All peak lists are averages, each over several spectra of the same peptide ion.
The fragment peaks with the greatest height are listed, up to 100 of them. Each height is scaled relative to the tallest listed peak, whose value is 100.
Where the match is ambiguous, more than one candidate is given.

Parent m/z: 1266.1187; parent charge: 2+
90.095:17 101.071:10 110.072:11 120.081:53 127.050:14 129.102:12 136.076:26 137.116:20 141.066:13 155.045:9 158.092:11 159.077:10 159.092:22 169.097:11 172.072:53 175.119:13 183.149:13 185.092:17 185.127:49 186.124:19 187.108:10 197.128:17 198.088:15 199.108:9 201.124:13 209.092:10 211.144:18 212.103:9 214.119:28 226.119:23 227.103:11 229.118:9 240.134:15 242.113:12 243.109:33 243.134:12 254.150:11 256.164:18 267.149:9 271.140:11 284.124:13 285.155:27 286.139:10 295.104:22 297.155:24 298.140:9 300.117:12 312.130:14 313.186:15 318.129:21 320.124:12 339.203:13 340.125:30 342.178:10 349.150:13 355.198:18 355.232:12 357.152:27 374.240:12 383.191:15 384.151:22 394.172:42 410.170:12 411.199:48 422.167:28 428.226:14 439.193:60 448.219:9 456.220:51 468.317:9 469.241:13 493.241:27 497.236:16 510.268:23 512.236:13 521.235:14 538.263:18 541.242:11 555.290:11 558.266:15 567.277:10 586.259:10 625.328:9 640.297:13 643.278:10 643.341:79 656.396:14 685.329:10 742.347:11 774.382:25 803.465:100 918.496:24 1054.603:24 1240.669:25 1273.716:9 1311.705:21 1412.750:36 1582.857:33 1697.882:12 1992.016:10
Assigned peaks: b2 at 172.072; b3 at 243.109; b4 at 357.152; b5 at 456.220; b6 at 555.290; y1-H2O at 158.092; y1-NH3 at 159.077; b2-NH3 at 155.045; b4-NH3 at 340.125; b5-NH3 at 439.193; b6-NH3 at 538.263; b7-H2O at 685.329; a5 at 428.226; immonium F at 120.081
Sequence: GNANVVF[+0.9840]FDGITAGEK[+0.9840]DFSTLVAR[+0.9840] - 60%

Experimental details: Source species: Escherichia coli. Peptide fragmentation: HCD.